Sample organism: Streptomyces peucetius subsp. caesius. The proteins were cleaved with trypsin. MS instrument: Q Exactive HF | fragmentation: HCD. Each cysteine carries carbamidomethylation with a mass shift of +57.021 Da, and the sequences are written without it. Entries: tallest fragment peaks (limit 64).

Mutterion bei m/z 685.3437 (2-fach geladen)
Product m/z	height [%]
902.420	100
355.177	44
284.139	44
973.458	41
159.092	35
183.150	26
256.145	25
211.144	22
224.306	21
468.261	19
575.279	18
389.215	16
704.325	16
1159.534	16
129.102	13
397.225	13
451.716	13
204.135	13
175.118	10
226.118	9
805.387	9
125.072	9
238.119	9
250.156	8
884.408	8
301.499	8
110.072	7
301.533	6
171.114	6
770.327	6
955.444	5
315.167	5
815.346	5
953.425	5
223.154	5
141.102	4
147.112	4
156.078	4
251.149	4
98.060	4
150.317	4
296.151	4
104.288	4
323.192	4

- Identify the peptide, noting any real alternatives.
  LPWAPTEGEGQGK (confidence 0.99)

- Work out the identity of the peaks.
  m/z 129.102: y1-18
m/z 147.112: y1
m/z 159.092: Imm-W
m/z 183.150: a2
m/z 204.135: y2
m/z 211.144: b2
m/z 256.145: internal-PW-28
m/z 284.139: internal-PW
m/z 315.167: y3-17
m/z 355.177: internal-PWA
m/z 389.215: y4
m/z 397.225: b3
m/z 451.716: y9^2
m/z 468.261: b4
m/z 575.279: y6
m/z 704.325: y7
m/z 884.408: y9-18
m/z 902.420: y9
m/z 955.444: y10-18
m/z 973.458: y10
m/z 1159.534: y11

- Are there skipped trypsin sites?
  No site was missed.